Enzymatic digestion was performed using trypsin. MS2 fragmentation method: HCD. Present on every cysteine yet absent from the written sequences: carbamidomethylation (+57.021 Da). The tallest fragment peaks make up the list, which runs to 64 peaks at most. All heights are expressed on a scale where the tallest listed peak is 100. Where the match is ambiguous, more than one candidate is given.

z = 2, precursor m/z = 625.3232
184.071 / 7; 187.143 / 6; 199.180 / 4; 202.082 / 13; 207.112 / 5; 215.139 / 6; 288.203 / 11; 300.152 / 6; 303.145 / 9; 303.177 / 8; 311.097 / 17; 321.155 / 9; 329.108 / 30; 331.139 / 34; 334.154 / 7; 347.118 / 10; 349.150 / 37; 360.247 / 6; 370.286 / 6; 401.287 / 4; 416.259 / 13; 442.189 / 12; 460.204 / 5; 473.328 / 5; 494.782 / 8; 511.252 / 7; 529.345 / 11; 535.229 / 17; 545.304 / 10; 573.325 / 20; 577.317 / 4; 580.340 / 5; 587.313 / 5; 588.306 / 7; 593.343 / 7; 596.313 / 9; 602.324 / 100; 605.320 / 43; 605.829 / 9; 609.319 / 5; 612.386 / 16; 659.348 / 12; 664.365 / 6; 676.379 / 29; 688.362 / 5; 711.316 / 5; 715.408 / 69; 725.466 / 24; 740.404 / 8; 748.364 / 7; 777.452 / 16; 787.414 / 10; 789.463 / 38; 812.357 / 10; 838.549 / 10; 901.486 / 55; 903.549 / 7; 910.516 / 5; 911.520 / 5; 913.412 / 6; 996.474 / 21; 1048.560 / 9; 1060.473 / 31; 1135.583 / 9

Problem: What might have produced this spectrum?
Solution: (+43.01)-ASFWLGELQR
Confidence in the match: good

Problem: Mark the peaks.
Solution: 602.32 [y5] | 715.41 [y6] | 901.49 [y7] | 349.15 [b3] | 331.14 [b3-H2O] | 535.23 [b4] | 202.08 [b2] | 416.26 [y3] | 545.30 [y4] | 321.16 [a3] | 1048.56 [y8] | 1135.58 [y9] | 303.18 [y2] | 184.07 [b2-H2O] | 334.15 [internal FW] | 300.15 [internal LGE]

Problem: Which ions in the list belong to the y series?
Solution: y2, y3, y4, y5, y6, y7, y8 and y9.

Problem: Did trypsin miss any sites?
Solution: No, none.

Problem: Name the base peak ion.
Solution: m/z 602.324 is due to y5, that is, the last 5 residues (GELQR), charge 1+.

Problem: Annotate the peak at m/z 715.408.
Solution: Ion y6 is the peak at m/z 715.408: the last 6 residues (LGELQR), charge 1+.